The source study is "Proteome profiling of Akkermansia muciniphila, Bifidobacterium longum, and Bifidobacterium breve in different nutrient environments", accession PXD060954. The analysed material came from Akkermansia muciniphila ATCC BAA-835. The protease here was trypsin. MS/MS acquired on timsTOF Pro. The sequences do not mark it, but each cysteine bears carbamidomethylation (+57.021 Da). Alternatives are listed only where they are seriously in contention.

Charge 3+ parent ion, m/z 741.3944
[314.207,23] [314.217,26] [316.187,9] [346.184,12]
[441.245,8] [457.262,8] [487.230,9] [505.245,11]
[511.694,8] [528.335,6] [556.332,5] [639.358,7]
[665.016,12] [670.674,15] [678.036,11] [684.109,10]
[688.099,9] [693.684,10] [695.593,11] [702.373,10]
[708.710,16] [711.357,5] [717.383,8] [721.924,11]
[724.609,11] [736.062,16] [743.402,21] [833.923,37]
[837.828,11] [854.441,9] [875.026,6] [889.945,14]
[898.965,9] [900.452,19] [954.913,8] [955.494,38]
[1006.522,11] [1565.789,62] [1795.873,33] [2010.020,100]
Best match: VITIETPTGELVDHLVPM(+15.99)NK
Conf.: 0.90
Elemental formula: C98H164N24O32S | Mass error: -2.3 ppm | Backbone bonds with an ion: 8 of 19 | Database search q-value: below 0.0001 | Protein: DNA-directed RNA polymerase subunit beta' (rpoC, B2UQY1) | Residues: 1166-1185
Marked peaks: y4 = 505.245, y6 = 717.383, y7 = 854.441, y14 = 1565.789, y15++ = 833.923, y16 = 1795.873, y18 = 2010.020, y18+++ = 670.674, b3 = 314.207, b5 = 556.332, y4-CH4SO = 441.245, y4-H2O = 487.230, y16-NH3++ = 889.945, b6-H2O = 639.358, a5 = 528.335, internal ITIE = 457.262